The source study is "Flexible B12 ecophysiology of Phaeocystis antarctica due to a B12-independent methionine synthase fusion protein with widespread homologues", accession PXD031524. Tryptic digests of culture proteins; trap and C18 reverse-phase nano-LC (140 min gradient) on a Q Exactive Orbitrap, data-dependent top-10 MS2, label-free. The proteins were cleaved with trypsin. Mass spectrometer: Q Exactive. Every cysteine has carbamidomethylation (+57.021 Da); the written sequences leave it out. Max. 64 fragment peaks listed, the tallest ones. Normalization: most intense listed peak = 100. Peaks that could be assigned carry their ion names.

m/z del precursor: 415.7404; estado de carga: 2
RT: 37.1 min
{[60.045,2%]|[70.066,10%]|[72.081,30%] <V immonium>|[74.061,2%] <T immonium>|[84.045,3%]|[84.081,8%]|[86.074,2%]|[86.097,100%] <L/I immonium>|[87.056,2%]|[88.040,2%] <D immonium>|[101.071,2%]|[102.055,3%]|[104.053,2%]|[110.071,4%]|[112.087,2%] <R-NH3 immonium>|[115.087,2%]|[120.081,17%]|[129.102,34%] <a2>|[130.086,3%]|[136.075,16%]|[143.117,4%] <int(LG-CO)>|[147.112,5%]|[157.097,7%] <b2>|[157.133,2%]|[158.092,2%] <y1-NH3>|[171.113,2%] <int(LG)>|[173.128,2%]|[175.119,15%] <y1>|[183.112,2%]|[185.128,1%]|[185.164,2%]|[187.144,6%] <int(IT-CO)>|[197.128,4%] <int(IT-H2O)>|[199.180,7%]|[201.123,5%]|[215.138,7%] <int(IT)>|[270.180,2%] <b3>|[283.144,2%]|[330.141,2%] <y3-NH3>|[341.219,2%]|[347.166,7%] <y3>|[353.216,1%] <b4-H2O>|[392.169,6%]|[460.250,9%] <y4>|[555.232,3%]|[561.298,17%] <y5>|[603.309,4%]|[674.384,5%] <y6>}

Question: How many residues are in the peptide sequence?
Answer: Its length is 8 residues.

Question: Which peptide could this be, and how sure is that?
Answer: GVITLGDR (confidence 0.99)

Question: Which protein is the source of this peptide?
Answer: Large ribosomal subunit protein uL2m (rpl2, G9FI66), residues 47 to 54.